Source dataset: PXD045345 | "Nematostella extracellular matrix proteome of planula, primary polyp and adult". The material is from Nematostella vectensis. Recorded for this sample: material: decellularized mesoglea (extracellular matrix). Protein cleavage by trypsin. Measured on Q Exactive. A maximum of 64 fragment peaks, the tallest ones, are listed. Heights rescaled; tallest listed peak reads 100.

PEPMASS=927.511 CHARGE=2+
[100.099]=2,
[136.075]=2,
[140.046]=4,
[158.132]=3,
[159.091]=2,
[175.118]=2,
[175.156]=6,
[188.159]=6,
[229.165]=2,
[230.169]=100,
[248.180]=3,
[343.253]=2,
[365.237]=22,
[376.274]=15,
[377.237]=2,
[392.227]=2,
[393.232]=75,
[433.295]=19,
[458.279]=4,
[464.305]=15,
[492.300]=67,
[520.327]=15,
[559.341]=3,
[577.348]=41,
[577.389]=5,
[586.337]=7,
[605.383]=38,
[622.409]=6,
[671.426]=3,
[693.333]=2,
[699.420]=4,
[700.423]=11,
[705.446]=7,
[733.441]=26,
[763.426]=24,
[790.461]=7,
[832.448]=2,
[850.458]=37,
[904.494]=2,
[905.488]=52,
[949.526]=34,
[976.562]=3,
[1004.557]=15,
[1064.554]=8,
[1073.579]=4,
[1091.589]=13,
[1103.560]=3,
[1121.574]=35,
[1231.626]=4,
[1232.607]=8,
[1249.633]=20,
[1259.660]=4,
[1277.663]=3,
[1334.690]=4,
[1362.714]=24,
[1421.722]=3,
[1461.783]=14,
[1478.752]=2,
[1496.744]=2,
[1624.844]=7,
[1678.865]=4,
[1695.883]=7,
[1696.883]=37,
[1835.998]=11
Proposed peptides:
#1 [TMT6plex]-YVLQGDVSWGSGK[TMT6plex] [almost certain, 99%]
Theoretical neutral mass: 1853.0089 Da; Backbone bonds with an ion: 12 of 12; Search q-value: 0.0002; Protein match: Trypsin-containing gene product B (trypsinB, A0A1T4JH32); Location: 309-321; Taxon: Nematostella vectensis; Residues whose order the peaks leave open: none
Peak identities: 230.169 is tag ion, 393.232 is b1, 492.300 is b2, 905.488 is b6, 577.348 is y4, 605.383 is b3, 850.458 is y6, 1121.574 is y9, 949.526 is y7, 733.441 is b4, 763.426 is y5, 1362.714 is y11, 365.237 is a1, 1249.633 is y10, 433.295 is y2, 464.305 is a2, 376.274 is y1, 520.327 is y3, 1004.557 is b7, 1461.783 is y12, 1091.589 is b8, 1232.607 is y10-NH3, 1064.554 is y8, 705.446 is a4, 790.461 is b5, 577.389 is a3, 1259.660 is b9-H2O, 1334.690 is b10, 1073.579 is b8-H2O, 1231.626 is y10-H2O, 1277.663 is b9, 976.562 is a7, 1421.722 is b11, 559.341 is y4-H2O, 1103.560 is y9-H2O, 832.448 is y6-H2O, 136.075 is imm. Y, 159.091 is imm. W, 1478.752 is b12